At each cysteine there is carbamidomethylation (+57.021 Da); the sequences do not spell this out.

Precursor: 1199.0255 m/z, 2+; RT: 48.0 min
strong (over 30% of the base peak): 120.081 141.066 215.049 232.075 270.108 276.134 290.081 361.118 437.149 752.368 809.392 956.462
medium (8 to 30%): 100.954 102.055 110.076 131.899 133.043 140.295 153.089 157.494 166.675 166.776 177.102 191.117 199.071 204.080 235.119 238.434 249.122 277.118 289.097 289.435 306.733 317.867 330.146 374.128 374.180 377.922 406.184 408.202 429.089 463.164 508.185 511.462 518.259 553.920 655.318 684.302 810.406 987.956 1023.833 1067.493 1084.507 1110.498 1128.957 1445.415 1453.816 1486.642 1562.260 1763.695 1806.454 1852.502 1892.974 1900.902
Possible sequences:
- ACEFAGFQ[Deamidated]CQIQFGPHNEQK (weak)
- ACEFAGFQCQ[Deamidated]IQFGPHNEQK (very weak)
The doubt is over which residue is modified.
Protein: Talin-1 (TLN1, Q9Y490) | Protein positions: 235-254 | Species: Homo sapiens | Precursor neutral mass: 2396.036 Da
Fragment matches (best match): 518.259 [y4]; 655.318 [y5]; 752.368 [y6]; 809.392 [y7]; 956.462 [y8]; 1084.507 [y9]; 232.075 [b2]; 361.118 [b3]; 508.185 [b4]; 1067.493 [y9-NH3]; 204.080 [a2]; 276.134 [int. FAG]; 406.184 [int. GPHN]; 437.149 [int. CEF]; 102.055 [imm(E)]; 120.081 [imm(F)]; 133.043 [imm(C(cam))]

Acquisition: The sample analysed here came from Homo sapiens. Sample conditions: clinical group: histologically normal; time: adult; material: platelets; extract: basic reversed-phase peptide fractionation; method: basic reversed-phase fractionation, LTQ Orbitrap Velos; fraction: 25. enzyme=trypsin. Fragmentation | HCD.